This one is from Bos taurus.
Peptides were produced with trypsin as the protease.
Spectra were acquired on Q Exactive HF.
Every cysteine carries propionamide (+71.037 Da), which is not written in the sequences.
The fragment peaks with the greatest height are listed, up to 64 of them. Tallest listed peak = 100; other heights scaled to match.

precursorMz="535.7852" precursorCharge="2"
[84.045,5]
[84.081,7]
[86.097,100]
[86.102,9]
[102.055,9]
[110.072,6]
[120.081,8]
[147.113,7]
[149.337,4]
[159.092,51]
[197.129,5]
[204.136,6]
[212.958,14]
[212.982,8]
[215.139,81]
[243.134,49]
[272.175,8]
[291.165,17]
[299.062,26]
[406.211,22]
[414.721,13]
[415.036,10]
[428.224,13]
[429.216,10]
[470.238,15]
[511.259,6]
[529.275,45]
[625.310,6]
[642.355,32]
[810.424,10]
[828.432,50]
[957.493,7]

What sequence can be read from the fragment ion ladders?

Precursor m/z 535.7852 at 2+ works out to 1069.556 Da neutral mass.

Here is the y series, read from the C-terminus and starting from water plus a proton (19.018):
y1 147.113: +128.095 = K
y2 204.136: +57.023 = G
y3 291.165: +87.029 = S
y4 428.224: +137.059 = H
y5 529.275: +101.051 = T
y6 642.355: +113.080 = L/I
y7 828.432: +186.077 = W
y8 957.493: +129.061 = E
What is left from the last y ion to MH+: 113.07 = L/I

b series (read from the N-terminus; start 1.007, a proton):
b2 243.134: +242.127 = possibly E + L/I, or K + N (order not shown)
b3 429.216: +186.082 = W

The peptide in the match is LEWLTHSGK, at 1069.556 Da by calculation. Caveat: nothing in these steps tells L from I.

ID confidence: very high
Peak labels: {"imm. E-18": 84.045, "imm. K-17": 84.081, "imm. L/I": 86.097, "imm. E": 102.055, "imm. H": 110.072, "y1": 147.113, "imm. W": 159.092, "y2": 204.136, "a2": 215.139, "b2": 243.134, "y3": 291.165, "y7-17^2": 406.211, "y7^2": 414.721, "y4": 428.224, "b3": 429.216, "y8-18^2": 470.238, "y5-18": 511.259, "y5": 529.275, "y6": 642.355, "y7-18": 810.424, "y7": 828.432, "y8": 957.493}